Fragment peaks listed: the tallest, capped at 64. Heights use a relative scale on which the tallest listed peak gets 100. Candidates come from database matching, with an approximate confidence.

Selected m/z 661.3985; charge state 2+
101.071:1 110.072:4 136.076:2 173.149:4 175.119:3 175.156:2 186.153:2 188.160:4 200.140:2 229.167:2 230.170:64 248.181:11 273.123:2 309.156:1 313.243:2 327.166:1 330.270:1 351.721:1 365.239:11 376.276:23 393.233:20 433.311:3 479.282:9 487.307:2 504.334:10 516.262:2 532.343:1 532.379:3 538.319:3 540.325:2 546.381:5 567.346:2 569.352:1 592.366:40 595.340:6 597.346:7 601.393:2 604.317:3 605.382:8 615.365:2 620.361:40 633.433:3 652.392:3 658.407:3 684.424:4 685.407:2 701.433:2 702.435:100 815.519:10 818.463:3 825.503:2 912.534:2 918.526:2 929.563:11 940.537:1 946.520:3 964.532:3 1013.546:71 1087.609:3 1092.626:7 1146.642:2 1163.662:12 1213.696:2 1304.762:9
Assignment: (+229.16)-YNIPTQK(+229.16) (medium); else (+229.16)-YNLPTQK(+229.16) (very low)
I/L variants: identical fragment masses.
Peak annotations for the first candidate: 101.071 -> immonium Q, 136.076 -> immonium Y, 230.170 -> intact tag, 309.156 -> internal PTQ-H2O, 327.166 -> internal PTQ, 351.721 -> y4++, 365.239 -> a1, 376.276 -> y1, 393.233 -> b1, 479.282 -> a2, 487.307 -> y2-NH3, 504.334 -> y2, 592.366 -> a3, 605.382 -> y3, 620.361 -> b3, 652.392 -> precursor-H2O++, 684.424 -> y4-H2O, 685.407 -> y4-NH3, 702.435 -> y4, 815.519 -> y5, 818.463 -> b5, 912.534 -> y6-NH3, 918.526 -> a6, 929.563 -> y6, 946.520 -> b6

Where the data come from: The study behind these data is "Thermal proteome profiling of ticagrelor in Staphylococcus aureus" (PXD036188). Species of origin: Staphylococcus aureus. Sample conditions: tmt mix: ticagrelor doses and temperatures (2D thermal proteome profiling). Protein cleavage by trypsin. MS/MS acquired on Q Exactive.